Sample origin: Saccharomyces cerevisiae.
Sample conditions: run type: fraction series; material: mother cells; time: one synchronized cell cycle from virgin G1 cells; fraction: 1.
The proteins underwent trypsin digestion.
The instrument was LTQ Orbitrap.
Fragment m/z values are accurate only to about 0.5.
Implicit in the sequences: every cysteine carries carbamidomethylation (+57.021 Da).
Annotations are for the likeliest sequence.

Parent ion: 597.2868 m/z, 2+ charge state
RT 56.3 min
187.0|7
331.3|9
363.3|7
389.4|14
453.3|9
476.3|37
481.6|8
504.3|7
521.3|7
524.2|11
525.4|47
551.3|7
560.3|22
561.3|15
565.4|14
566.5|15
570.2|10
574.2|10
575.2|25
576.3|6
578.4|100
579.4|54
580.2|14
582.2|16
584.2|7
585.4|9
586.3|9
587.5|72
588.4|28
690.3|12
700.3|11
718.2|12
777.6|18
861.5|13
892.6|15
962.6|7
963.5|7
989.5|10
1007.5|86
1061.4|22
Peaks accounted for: 476.3 (y4); 575.2 (y5 +V); 690.3 (y6 +D); 777.6 (y7 +S); 892.6 (y8 +D); 1007.5 (y9 +D); 187.0 (b2 +SV); 718.2 (b7); 989.5 (y9-H2O); 700.3 (b7-H2O); 389.4 (y3 or y7^2); 576.3 (y5 isotope)
Potential peptides:
1. SVDDSDVSTLR (confidence 99%)
Modifications: none | Chemical formula: C47H80N14O22 | Intensity explained: 31% | Protein: Glycerophosphocholine phosphodiesterase GDE1 (GDE1, Q02979) | Taxon: Saccharomyces cerevisiae | Observed mass: 1192.559 Da